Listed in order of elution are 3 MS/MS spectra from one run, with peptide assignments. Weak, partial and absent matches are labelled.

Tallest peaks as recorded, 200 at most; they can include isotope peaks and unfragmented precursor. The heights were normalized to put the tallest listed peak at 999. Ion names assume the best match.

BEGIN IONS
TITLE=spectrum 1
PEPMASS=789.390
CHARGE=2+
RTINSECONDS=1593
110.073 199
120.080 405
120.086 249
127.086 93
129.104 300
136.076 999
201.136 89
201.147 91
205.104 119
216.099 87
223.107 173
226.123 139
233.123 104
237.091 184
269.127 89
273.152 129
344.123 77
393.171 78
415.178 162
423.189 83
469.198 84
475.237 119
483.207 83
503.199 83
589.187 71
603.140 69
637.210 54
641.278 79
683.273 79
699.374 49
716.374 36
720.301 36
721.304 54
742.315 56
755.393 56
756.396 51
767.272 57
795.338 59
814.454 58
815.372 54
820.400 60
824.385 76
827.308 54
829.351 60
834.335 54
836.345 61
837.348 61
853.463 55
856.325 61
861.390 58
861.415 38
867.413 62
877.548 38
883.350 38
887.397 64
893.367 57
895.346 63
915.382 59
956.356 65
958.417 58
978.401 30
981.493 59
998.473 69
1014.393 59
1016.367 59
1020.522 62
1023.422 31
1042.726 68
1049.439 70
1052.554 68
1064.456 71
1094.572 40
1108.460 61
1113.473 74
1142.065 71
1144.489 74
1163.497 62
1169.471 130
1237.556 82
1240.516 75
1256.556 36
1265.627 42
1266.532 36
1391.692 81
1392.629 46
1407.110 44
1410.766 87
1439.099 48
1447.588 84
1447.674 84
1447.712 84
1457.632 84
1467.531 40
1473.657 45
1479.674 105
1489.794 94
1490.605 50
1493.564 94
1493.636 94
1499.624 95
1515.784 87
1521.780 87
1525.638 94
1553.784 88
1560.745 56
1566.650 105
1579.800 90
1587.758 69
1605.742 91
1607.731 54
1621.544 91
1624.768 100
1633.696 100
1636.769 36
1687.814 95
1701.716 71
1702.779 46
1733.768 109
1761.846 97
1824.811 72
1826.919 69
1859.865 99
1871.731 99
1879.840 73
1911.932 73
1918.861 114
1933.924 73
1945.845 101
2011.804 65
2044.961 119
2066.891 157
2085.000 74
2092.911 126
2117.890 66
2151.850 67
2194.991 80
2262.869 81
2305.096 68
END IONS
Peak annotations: -
ID: unidentified

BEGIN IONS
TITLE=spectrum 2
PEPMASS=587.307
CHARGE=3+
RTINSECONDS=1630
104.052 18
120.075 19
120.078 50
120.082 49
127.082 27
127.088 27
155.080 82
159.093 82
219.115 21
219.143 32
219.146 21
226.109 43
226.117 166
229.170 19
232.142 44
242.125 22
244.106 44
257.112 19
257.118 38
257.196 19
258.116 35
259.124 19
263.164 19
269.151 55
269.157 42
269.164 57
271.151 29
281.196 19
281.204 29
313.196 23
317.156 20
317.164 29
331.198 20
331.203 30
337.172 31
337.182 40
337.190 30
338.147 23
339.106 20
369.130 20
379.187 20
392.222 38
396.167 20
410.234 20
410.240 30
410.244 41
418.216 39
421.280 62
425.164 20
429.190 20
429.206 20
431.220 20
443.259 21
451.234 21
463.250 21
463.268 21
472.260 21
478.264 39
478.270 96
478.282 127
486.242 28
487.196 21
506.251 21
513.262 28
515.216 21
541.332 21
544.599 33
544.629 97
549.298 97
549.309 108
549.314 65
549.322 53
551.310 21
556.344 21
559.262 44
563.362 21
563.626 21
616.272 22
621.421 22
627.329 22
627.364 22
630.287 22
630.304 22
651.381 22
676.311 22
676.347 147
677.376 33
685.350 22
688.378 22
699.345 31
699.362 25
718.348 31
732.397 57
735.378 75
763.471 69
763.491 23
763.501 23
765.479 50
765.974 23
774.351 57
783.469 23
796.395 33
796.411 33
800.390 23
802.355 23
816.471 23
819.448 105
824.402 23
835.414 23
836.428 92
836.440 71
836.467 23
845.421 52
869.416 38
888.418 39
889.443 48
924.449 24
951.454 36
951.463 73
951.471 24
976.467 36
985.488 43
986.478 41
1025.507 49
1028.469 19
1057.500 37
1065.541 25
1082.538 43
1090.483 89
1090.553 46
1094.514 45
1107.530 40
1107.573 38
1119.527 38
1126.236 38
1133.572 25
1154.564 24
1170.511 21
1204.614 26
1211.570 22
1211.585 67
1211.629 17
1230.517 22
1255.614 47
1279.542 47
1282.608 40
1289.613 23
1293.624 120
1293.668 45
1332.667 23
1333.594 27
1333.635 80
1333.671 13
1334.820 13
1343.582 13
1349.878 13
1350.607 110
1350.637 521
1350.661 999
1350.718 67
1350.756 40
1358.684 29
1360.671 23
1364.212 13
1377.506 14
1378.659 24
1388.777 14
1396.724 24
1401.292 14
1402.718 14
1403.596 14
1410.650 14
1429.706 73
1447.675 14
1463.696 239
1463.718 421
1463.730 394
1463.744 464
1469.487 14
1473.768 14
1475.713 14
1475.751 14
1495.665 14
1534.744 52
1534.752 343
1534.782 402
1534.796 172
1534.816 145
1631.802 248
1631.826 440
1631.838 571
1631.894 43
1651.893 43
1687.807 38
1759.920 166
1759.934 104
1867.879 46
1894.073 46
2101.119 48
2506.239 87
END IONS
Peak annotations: {"232.142": "y2 +GR", "331.203": "y3 +V", "478.282": "y4 +F", "549.314": "y5 +A", "735.378": "y6 +W", "836.440": "y7 +T", "951.463": "y8 +D", "1107.573": "y9 +R", "1293.668": "y10 +W", "1350.661": "y11 +G", "1463.744": "y12 +L", "1534.796": "y13 +A", "1631.838": "y14 +P", "563.626": "y15(3+) +G", "226.117": "b3 +AGP", "410.240": "b5 +AL", "924.449": "b9", "1025.507": "b10 +T", "513.262": "b10(2+)", "1211.585": "b11 +W", "1282.608": "b12 +A", "1429.706": "b13 +F", "313.196": "y3-H2O", "1090.553": "y9-NH3", "1332.667": "y11-H2O", "1333.635": "y11-NH3", "836.428": "y15-NH3(2+)", "392.222": "b5-H2O", "559.262": "internal WRDT", "120.082": "immonium F", "159.093": "immonium W", "1333.671": "y11-H2O isotope"}
ID: AGPALGWRDTWAFVGR (confident)
Chemical formula: C82H118N24O20 | Cleavages seen: 14 of 15 | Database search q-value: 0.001

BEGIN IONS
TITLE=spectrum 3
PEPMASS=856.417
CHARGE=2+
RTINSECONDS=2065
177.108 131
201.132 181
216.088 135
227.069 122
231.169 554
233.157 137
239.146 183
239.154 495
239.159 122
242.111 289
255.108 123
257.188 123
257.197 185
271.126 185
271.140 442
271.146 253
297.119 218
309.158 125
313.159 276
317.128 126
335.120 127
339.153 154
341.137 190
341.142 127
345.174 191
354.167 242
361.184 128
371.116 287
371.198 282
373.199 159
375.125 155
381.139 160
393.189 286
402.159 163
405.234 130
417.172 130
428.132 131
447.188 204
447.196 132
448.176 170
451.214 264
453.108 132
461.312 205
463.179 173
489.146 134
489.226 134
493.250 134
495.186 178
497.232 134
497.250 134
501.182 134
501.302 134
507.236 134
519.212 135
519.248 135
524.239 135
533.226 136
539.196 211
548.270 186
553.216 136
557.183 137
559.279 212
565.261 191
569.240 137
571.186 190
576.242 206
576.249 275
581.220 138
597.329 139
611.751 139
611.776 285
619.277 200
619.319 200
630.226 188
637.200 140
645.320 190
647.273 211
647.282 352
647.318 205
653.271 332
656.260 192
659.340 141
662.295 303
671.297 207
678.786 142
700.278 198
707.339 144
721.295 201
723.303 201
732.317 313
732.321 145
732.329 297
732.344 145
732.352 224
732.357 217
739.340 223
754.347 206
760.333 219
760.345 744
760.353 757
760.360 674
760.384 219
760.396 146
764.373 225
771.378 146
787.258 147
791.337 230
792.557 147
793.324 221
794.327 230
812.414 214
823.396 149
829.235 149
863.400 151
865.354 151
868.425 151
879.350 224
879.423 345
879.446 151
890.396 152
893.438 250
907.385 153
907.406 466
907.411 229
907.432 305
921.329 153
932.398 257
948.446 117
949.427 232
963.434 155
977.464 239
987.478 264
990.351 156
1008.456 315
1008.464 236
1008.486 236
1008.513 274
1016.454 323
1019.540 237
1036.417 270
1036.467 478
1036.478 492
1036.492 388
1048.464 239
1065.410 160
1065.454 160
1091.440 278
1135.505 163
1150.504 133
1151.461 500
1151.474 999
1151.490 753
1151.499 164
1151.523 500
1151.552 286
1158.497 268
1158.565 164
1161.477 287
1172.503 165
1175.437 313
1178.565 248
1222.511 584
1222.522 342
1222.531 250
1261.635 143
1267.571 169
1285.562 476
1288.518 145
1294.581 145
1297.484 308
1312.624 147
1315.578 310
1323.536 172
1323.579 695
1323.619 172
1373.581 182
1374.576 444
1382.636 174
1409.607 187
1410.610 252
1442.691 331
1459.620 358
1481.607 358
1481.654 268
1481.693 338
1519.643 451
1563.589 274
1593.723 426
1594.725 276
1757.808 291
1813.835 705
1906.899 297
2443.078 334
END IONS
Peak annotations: {"231.169": "y2 +LV", "533.226": "b5", "647.273": "b6 +N", "760.360": "b7 +L", "907.432": "b8 +F", "1036.467": "b9 +E", "1151.490": "b10 +D", "576.249": "b10(2+)", "1222.531": "b11 +A", "611.776": "b11(2+)", "1323.579": "b12 +T", "662.295": "b12(2+)", "1410.610": "b13 +S", "1481.654": "b14 +A", "890.396": "b8-NH3", "732.329": "b14-H2O(2+)", "619.277": "a6", "732.357": "a7"}
ID: DSSRSNLFEDATSALV (confident)
Chemical formula: C71H114N20O29 | Cleavages seen: 10 of 15 | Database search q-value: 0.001

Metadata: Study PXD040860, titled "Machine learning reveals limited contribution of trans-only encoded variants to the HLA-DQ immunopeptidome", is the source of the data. Origin (species): Homo sapiens. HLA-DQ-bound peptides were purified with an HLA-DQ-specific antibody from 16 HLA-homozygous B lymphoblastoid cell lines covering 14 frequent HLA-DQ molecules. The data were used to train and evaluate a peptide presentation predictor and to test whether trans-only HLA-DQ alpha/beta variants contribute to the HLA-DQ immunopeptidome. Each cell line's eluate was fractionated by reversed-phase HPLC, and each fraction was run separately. The sample: run type: fraction series; strain: IHW09061; material: HLA-homozygous B lymphoblastoid cells; medium: RPMI with 15% fetal bovine serum and sodium pyruvate; extract: HLA-DQ-bound peptides (SPVL3 antibody affinity eluate); fraction: RP-HPLC fraction 24. Enzyme field: none; sample not digested. MS instrument: TripleTOF 5600.